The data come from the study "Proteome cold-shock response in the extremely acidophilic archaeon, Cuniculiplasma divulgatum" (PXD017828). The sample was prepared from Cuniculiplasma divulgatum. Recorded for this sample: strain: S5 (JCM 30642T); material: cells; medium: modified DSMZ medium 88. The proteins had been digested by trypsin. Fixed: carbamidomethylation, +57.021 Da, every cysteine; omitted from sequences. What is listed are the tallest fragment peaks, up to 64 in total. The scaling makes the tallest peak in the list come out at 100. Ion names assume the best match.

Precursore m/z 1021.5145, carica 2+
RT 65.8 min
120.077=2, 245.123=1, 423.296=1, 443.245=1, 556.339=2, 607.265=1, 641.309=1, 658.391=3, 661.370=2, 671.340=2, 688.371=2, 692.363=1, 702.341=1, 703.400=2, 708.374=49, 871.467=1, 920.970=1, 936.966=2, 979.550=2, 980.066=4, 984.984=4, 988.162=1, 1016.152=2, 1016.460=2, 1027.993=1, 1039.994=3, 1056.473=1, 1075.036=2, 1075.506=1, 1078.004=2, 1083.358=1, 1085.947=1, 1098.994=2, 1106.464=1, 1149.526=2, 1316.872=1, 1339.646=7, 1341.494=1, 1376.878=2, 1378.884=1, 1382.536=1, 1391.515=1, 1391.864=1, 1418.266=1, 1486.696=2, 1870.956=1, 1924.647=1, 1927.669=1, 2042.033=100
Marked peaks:
ion	m/z
y13	1339.65
y14	1486.70
b4	443.25
b5	556.34
b6	703.40
precursor	2042.03
Putative peptide: LSEIIFPATNVTSCTFGGK, uncertain
Measured neutral mass: 2041.014 Da